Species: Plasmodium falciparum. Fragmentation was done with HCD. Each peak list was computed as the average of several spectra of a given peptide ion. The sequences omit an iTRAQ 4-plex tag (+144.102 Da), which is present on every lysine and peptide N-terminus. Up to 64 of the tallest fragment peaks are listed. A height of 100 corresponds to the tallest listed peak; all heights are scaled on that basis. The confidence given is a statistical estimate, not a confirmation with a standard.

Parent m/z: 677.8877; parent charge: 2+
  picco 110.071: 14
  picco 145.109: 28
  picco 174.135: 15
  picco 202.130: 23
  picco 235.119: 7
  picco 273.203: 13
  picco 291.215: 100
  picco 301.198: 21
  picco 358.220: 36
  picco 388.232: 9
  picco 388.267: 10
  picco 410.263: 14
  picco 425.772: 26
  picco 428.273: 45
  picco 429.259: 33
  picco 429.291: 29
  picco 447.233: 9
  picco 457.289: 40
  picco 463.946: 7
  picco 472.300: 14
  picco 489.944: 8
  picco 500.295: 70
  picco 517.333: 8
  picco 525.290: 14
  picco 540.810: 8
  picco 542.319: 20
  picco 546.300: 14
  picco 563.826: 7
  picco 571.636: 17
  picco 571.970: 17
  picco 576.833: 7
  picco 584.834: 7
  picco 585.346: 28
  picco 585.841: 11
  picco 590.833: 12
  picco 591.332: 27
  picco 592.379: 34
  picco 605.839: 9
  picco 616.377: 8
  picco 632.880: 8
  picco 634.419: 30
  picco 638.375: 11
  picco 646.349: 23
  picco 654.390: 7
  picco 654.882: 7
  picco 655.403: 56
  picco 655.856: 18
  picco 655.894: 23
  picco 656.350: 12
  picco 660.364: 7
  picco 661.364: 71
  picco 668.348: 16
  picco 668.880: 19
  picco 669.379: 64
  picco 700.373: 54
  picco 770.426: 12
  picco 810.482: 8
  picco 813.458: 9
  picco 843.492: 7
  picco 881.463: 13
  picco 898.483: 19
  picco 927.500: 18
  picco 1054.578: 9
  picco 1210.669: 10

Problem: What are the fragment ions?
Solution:
| m/z | ion |
|---|---|
| 291.215 | y1 |
| 428.273 | y2 |
| 542.319 | y3 |
| 655.403 | y4 |
| 770.426 | y5 |
| 898.483 | y6 |
| 1054.578 | y8 |
| 202.130 | b1 |
| 301.198 | b2 |
| 358.220 | b3 |
| 457.289 | b4 |
| 585.346 | b5 |
| 700.373 | b6 |
| 813.458 | b7 |
| 927.500 | b8 |
| 410.263 | y2-H2O |
| 525.290 | y3-NH3 |
| 638.375 | y4-NH3 |
| 881.463 | y6-NH3 |
| 174.135 | a1 |
| 273.203 | a2 |
| 429.291 | a4 |
| 668.880 | parent-H2O(2+) |
| 669.379 | parent-NH3(2+) |
| 110.071 | immonium H |
| 145.109 | cleaved tag |

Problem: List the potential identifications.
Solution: GVGVQDLNHK
Reliability: very high, 99%

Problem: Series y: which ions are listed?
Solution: y1, y2, y3, y4, y5, y6 and y8.

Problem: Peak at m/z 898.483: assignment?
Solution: Identity of m/z 898.483: y6 - the last 6 residues (QDLNHK), charge 1+.